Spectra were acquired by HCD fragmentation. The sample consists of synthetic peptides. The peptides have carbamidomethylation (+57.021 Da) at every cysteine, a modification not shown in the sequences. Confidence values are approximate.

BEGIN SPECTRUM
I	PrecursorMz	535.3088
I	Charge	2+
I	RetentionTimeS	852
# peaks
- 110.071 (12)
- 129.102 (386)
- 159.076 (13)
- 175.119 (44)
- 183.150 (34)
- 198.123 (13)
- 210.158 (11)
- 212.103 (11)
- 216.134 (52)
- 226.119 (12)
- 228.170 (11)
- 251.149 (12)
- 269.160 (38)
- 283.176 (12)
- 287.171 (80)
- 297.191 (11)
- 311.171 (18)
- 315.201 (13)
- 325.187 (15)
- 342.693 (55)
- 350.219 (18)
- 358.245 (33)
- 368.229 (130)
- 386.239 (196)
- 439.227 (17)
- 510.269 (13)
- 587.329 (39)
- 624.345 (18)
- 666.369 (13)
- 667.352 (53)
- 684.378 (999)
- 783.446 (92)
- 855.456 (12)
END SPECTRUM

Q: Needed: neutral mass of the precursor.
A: The value is 1068.603 Da, the product of (m/z − 1.00728) and 2.

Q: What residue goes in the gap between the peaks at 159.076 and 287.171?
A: Taking the difference yields 128.095, in agreement with lysine (K), residue mass 128.095.

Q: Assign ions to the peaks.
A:
- 175.12: y1 +R
- 587.33: y6
- 684.38: y7 +P
- 342.69: y7++
- 783.45: y8 +V
- 159.08: b2 +AS
- 287.17: b3 +K
- 386.24: b4 +V
- 667.35: y7-NH3
- 269.16: b3-H2O
- 368.23: b4-H2O
- 358.25: a4
- 198.12: internal SK-H2O
- 212.10: internal PGG
- 216.13: internal SK
- 228.17: internal KV
- 297.19: internal SKV-H2O
- 311.17: internal VPGG
- 315.20: internal SKV
- 439.23: internal PGGVQ
- 510.27: internal PGGVQA

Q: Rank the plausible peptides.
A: ASKVPGGVQAR (99%)

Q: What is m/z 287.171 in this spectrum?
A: m/z 287.171 is labelled b3, which refers to the first 3 residues (ASK), charge 1+.

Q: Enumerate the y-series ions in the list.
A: y1, y6, y7 and y8.